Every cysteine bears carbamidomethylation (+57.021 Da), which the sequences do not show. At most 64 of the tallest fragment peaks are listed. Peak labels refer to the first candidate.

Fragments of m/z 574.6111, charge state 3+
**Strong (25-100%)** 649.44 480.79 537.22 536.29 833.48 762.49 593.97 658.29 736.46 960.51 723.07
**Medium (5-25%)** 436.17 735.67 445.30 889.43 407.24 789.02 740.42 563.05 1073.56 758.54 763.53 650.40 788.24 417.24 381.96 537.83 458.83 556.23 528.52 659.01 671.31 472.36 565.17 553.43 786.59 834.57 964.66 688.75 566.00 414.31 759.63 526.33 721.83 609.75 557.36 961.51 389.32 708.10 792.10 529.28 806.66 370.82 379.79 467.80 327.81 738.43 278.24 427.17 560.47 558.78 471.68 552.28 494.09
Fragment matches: y2 = 278.24; y3 = 407.24; y4 = 536.29; y5 = 649.44; y6 = 762.49; y6(2+) = 381.96; y7 = 833.48; y7(2+) = 417.24; y8 = 964.66; y9(2+) = 526.33; b6 = 671.31; b7 = 758.54; b7(2+) = 379.79; b8 = 889.43; b8(2+) = 445.30; b9 = 960.51; b9(2+) = 480.79; b10 = 1073.56; b10(2+) = 537.22; b11(2+) = 593.97; b12(2+) = 658.29; b13(2+) = 723.07; y3-18 = 389.32; b7-18 = 740.42; b7-18(2+) = 370.82; b10-18(2+) = 528.52; y5+i = 650.40; b7+i = 759.63; y6+i = 763.53; y7+i = 834.57; b9+i = 961.51
Potential peptides:
1. RGDVNESMALIEEMK (high, 99%)
PTMs: none | Elemental formula: C70H120N20O26S2 | Monoisotopic mass: 1720.8124 Da | Error: -0.5 ppm | Backbone bonds with an ion: 8 of 14 | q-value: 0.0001 | Protein: PROP1-like PPR domain-containing protein (TB927.1.2990, Q4GYS4) | Protein's organism: Trypanosoma brucei

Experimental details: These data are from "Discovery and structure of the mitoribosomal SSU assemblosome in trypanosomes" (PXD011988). Source organism: Trypanosoma brucei brucei TREU927. Recorded for this sample: strain: TREU927; material: affinity-purified mitoribosomal small subunit assembly intermediate. enzyme=trypsin. The measurements were made on LTQ Orbitrap Elite. The fragment scans are low resolution (about ±0.5 m/z).